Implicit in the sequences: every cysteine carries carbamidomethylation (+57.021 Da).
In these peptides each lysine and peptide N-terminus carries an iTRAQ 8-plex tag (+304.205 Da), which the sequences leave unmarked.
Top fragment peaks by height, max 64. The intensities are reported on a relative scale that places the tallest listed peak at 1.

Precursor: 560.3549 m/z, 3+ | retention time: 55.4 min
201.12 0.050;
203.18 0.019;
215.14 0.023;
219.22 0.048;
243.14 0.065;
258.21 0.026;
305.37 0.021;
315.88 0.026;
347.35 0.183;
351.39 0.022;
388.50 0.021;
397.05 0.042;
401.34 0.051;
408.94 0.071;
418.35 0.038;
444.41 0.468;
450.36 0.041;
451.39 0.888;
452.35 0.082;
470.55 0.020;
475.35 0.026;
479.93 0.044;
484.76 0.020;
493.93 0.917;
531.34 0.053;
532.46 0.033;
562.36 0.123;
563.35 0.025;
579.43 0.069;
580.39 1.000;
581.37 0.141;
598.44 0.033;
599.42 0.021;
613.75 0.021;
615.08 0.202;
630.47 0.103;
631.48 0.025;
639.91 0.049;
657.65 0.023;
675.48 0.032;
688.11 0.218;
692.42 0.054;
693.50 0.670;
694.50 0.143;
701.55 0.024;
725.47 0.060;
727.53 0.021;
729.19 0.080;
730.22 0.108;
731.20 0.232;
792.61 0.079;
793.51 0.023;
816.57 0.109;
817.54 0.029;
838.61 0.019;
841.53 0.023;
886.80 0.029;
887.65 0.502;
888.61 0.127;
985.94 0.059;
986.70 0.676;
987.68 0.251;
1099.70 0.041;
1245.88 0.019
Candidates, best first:
1) LLVADAVIEK, probability 0.99
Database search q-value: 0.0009 | Source protein: tryptophan--tRNA ligase (Wars2, F1M8H2) | Position in protein: 313-322
Marked peaks:
- y2, 580.39
- b7^2, 493.93
- y1, 451.39
- b7, 986.70
- y3, 693.50
- b6, 887.65
- b6^2, 444.41
- b7 isotope, 987.68
- b9^2, 615.08
- y3^2, 347.35
- y3 isotope, 694.50
- y2 isotope, 581.37
- b6 isotope, 888.61
- y2-H2O, 562.36
- b5, 816.57
- b3, 630.47
- y1 isotope, 452.35
- y4, 792.61
- b5^2, 408.94
- b2, 531.34
- b8, 1099.70
- b1, 418.35
- y3-H2O, 675.48
- b5 isotope, 817.54
- b4, 701.55
- y4 isotope, 793.51

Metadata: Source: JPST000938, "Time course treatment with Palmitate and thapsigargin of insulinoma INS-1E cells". Origin (species): Rattus rattus. Recorded for this sample: material: INS-1E insulinoma cells; strain: INS-1E. Proteins were digested with trypsin. For these measurements the instrument was LTQ Orbitrap Velos and fragmentation was done by CID. Fragment masses are of low resolution, good to about 0.5 m/z.